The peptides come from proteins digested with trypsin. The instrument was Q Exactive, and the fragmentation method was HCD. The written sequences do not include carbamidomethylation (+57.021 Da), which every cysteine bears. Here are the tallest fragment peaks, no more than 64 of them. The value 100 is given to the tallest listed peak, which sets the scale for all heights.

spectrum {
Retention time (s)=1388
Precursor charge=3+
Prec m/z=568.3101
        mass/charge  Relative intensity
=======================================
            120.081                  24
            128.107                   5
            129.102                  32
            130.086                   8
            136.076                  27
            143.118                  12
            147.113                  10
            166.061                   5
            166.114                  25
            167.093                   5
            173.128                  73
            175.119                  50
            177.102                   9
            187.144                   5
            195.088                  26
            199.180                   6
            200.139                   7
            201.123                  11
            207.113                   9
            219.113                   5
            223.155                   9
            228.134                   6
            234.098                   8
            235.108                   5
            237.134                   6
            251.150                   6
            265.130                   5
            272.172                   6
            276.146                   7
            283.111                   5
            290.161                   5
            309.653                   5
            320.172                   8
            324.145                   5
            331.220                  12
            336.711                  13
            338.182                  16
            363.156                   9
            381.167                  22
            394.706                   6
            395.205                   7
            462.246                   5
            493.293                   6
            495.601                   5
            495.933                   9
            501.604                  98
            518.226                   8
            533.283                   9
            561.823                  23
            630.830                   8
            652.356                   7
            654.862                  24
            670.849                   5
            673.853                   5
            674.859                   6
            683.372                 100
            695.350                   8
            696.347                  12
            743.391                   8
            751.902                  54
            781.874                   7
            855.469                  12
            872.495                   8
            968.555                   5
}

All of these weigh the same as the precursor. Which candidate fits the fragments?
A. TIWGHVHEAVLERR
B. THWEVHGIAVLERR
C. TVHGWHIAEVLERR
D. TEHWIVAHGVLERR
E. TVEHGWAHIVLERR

Best fit: C
Matching b and y ions: 5 for A, 4 for B, 13 for C, 4 for D and 6 for E.

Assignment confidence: 0.99
Fragment matches: 175.119 = y1, 331.220 = y2, 166.114 = y2(2+), 336.711 = y5(2+), 872.495 = y7, 493.293 = y8(2+), 561.823 = y9(2+), 654.862 = y10(2+), 683.372 = y11(2+), 751.902 = y12(2+), 501.604 = y12(3+), 201.123 = b2, 338.182 = b3, 395.205 = b4, 855.469 = y7-NH3, 968.555 = y8-NH3, 674.859 = y11-NH3(2+), 743.391 = y12-NH3(2+), 320.172 = b3-H2O, 173.128 = a2, 167.093 = internal HG-CO, 195.088 = internal HG, 223.155 = internal HI-CO, 237.134 = internal VH, 251.150 = internal HI, 324.145 = internal WH, 381.167 = internal HGW, 518.226 = internal HGWH